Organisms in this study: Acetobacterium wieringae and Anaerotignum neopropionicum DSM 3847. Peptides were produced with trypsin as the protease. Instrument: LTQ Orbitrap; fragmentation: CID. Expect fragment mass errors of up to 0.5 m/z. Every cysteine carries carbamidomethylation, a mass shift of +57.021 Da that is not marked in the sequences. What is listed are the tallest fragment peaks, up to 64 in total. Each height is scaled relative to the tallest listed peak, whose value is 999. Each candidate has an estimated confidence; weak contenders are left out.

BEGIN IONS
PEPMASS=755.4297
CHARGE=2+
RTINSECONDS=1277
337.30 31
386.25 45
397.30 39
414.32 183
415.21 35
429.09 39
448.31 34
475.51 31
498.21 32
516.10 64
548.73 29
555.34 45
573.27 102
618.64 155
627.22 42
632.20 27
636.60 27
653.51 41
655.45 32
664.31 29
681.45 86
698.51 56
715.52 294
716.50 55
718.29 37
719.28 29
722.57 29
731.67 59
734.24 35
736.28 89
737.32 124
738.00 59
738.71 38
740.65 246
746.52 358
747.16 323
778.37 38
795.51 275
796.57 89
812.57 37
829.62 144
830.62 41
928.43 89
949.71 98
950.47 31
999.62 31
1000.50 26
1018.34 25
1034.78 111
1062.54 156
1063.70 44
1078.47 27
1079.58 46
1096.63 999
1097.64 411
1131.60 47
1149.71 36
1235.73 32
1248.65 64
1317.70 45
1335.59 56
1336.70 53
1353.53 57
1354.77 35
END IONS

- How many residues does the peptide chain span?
  15 residues in total.

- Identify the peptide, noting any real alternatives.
  SGIRPAVNPGISVSR
Confidence in the match: 99%

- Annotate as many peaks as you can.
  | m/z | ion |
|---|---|
| 448.31 | y4 |
| 715.52 | y7 |
| 829.62 | y8 |
| 928.43 | y9 |
| 999.62 | y10 |
| 1096.63 | y11 |
| 414.32 | b4 |
| 681.45 | b7 |
| 795.51 | b8 |
| 949.71 | b10 |
| 1062.54 | b11 |
| 1149.71 | b12 |
| 1248.65 | b13 |
| 698.51 | y7-NH3 |
| 812.57 | y8-NH3 |
| 1079.58 | y11-NH3 |
| 1235.73 | y12-NH3 |
| 397.30 | b4-NH3 |
| 664.31 | b7-NH3 |
| 778.37 | b8-NH3 |
| 1131.60 | b12-H2O |
| 1317.70 | b14-H2O |
| 386.25 | a4 |
| 653.51 | a7 |
| 746.52 | parent-H2O^2 |
| 415.21 | b4 iso1 |
| 716.50 | y7 iso1 |
| 796.57 | b8 iso1 |
| 830.62 | y8 iso1 |
| 1063.70 | b11 iso1 |
| 1097.64 | y11 iso1 |